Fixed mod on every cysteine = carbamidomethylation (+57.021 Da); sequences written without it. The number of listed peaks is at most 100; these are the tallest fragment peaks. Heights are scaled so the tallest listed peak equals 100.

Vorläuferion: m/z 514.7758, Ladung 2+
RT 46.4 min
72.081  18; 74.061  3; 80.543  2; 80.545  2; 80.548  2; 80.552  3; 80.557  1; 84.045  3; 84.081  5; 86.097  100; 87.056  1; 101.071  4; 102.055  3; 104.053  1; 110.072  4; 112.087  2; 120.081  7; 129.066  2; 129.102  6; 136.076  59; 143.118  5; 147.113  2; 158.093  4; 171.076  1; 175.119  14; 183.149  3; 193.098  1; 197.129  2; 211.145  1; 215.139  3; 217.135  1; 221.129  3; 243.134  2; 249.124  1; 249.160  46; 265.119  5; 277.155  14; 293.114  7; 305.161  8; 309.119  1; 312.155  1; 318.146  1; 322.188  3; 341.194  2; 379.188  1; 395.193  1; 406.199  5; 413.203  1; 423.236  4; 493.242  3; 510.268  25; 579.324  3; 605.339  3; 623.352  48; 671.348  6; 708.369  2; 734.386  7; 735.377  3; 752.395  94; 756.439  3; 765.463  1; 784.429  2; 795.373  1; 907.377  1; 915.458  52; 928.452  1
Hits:
* IYEISTFR, 99%
Modified residues: none
Calculated monoisotopic mass: 1027.5338 Da
Precursor error: +3.1 ppm
Explained intensity: 84%
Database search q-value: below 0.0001
Neutral mass: 1027.537 Da
Assigned peaks: 74.061 is immonium T | 84.045 is immonium E-H2O | 86.097 is immonium L/I | 102.055 is immonium E | 112.087 is immonium R-NH3 | 120.081 is immonium F | 136.076 is immonium Y | 158.093 is y1-NH3 | 175.119 is y1 | 215.139 is internal-EI-CO | 221.129 is internal-TF-CO | 243.134 is internal-EI | 249.124 is internal-TF | 249.160 is a2 | 265.119 is internal-YE-CO | 277.155 is b2 | 293.114 is internal-YE | 305.161 is y2-NH3 | 322.188 is y2 | 406.199 is b3 | 423.236 is y3 | 493.242 is y4-NH3 | 510.268 is y4 | 605.339 is y5-H2O | 623.352 is y5 | 734.386 is y6-H2O | 752.395 is y6 | 915.458 is y7

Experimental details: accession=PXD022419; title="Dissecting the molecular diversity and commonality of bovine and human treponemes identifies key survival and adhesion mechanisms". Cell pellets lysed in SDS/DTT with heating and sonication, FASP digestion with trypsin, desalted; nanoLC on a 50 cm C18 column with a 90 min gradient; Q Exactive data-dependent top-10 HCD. Sample details: organism: Treponema phagedenis; material: cell pellet. Digestion of the proteins employed trypsin. Which instrument? Q Exactive.